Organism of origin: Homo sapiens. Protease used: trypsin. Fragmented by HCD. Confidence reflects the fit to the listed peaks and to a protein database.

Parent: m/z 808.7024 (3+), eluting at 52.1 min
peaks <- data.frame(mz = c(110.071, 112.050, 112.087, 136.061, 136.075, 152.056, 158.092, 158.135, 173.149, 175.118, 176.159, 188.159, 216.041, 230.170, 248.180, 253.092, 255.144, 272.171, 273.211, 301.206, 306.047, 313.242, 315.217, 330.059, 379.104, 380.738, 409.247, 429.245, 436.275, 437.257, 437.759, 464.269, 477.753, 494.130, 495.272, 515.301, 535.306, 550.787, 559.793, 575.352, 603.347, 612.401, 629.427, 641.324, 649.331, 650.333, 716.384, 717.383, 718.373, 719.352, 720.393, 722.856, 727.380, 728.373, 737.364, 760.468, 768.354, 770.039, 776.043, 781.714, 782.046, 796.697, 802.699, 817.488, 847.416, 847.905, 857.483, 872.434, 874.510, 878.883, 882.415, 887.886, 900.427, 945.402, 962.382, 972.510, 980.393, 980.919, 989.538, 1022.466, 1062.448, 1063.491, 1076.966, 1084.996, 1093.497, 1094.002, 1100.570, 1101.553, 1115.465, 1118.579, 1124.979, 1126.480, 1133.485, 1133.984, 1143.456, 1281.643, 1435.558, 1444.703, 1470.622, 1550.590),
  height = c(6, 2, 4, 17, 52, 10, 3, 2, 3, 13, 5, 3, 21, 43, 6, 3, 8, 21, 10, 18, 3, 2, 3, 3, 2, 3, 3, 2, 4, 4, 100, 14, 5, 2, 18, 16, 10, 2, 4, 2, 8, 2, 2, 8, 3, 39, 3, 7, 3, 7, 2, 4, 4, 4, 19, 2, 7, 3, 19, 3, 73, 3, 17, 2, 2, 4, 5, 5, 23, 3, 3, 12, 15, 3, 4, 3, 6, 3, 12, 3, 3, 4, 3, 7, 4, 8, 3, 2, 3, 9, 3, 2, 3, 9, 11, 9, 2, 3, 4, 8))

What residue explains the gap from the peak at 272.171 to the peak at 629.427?
A residue mass of 357.258, that of lysine (K) with a TMT 6/10/11-plex tag, matches the observed gap of 357.256.

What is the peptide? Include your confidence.
1. [TMT6plex]-AYADSY[Phospho]YYEDGGMK[TMT6plex]PR - 98%

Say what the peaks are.
112.09: imm R-NH3
136.08: imm Y
158.09: y1-NH3
175.12: y1
216.04: imm Y(ph)
230.17: whole tag
255.14: y2-NH3
272.17: y2
273.21: a1
301.21: b1
315.22: y3++
380.74: y4++
409.25: y5++
429.25: y6-NH3++
436.28: a2
437.76: y6++
464.27: b2
494.13: internal SY[Phospho]Y
495.27: y7++
535.31: b3
550.79: y8-H2O++
559.79: y8++
603.35: internal GGMK[TMT6plex]
612.40: y3-NH3
629.43: y3
641.32: y9++
650.33: b4
719.35: b5-H2O
722.86: y10++
737.36: b5
760.47: y4
776.04: parent-H3PO4+++
802.70: parent-H2O+++
817.49: y5
857.48: y6-NH3
874.51: y6
878.88: y12-H2O++
887.89: y12++
945.40: y13++
962.38: b6-H2O
972.51: y7-NH3
980.39: b6
980.92: y14++
989.54: y7
1062.45: y15++
1076.97: b14++
1100.57: y8-H2O
1101.55: y8-NH3
1115.47: a7
1118.58: y8
1143.46: b7
1281.64: y9
1435.56: b9
1444.70: y10
1550.59: b10

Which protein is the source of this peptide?
Coiled-coil domain-containing protein 50 (CCDC50, Q8IVM0), residues 139 to 154.

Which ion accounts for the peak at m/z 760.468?
The ion y4 accounts for m/z 760.468: the last 4 residues (MKPR), charge 1+.

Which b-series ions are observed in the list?
b1, b2, b3, b4, b5, b6, b7, b9, b10 and b14.

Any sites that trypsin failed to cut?
Count: 0.